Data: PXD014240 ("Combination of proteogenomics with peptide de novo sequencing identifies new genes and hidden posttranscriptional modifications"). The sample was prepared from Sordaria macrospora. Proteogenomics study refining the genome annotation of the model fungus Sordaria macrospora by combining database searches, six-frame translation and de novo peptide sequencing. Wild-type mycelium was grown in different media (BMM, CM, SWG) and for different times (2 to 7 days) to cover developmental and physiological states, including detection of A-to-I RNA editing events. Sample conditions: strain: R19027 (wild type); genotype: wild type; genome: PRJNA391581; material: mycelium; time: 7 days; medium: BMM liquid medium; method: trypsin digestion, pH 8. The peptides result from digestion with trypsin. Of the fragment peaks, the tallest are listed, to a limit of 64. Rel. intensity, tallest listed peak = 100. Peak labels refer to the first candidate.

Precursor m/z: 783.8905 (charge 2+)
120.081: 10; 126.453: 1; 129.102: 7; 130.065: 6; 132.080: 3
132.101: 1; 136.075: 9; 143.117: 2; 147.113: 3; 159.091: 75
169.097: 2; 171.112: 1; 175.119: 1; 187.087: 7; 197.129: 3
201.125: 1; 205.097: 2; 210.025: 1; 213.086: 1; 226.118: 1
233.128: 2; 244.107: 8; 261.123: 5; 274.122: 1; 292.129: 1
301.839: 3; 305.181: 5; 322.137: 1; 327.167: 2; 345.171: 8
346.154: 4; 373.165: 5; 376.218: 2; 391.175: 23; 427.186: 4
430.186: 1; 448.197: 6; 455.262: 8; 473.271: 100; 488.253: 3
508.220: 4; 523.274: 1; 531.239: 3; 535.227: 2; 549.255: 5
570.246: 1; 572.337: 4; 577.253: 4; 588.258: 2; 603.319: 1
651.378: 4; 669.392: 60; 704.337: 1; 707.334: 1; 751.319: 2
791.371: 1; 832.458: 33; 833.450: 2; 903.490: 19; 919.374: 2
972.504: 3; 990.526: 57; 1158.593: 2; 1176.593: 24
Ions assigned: {"y1": 147.113, "y3": 305.181, "y4": 376.218, "y5": 473.271, "y6": 572.337, "y7": 669.392, "y8": 832.458, "y9": 903.490, "y10": 990.526, "y11": 1176.593, "b2": 205.097, "b3": 391.175, "b4": 577.253, "y1-18": 129.102, "y5-18": 455.262, "y7-18": 651.378, "y10-18": 972.504, "y11-18": 1158.593, "b2-18": 187.087, "b3-18": 373.165, "int PA": 169.097, "int PV": 197.129, "int PAG": 226.118, "int YP-28": 233.128, "int GW": 244.107, "int YP": 261.123, "int SAY": 322.137, "int PAGT": 327.167, "int GWW": 430.186, "int WSAY": 508.220, "immonium F": 120.081, "immonium Y": 136.075, "immonium W": 159.091}
Proposed peptide: FGWWSAYPVPAGTK (prob. 99%)
Elemental formula: C78H103N17O18
Calculated monoisotopic mass: 1565.7667 Da
Precursor error: -0.2 ppm
Bonds covered: 11 of 13
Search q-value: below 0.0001
Precursor neutral mass: 1565.766 Da
Residues whose order the peaks leave open: F1-G2, G12-T13